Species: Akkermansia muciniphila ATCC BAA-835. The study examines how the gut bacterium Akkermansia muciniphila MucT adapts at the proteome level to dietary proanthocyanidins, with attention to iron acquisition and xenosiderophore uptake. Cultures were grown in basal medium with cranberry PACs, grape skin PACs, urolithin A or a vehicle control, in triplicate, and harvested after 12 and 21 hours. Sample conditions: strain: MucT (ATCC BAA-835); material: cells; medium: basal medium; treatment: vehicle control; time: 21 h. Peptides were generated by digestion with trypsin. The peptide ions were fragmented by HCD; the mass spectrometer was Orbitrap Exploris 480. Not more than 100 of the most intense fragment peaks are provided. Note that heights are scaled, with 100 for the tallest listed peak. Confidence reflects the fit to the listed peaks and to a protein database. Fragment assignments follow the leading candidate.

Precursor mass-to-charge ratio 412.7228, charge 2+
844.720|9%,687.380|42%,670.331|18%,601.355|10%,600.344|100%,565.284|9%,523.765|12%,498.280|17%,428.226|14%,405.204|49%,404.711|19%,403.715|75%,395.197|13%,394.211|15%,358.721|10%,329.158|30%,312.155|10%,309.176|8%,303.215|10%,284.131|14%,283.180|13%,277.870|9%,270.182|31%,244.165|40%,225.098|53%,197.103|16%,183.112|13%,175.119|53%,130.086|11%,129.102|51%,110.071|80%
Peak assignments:
175.12 → y1
303.22 → y2
600.34 → y5
687.38 → y6
225.10 → b2
197.10 → a2
403.72 → parent-H2O++
110.07 → H immonium
Top candidate: HSPAEKR, probability 0.95
Molecular formula: C34H57N13O11; Calculated mass: 823.4300 Da; Mass error: +1.2 ppm; Bonds covered: 4 of 6; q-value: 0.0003; Species: Akkermansia muciniphila; Neutral mass: 823.431 Da; Order not shown by the fragments: P3-E5
Likely co-fragmented peptide: RGDVHSR, charge 2, m/z 413.72; its peaks: b3 329.16, b4 428.23, y4 498.28, b5 565.28, y6 670.33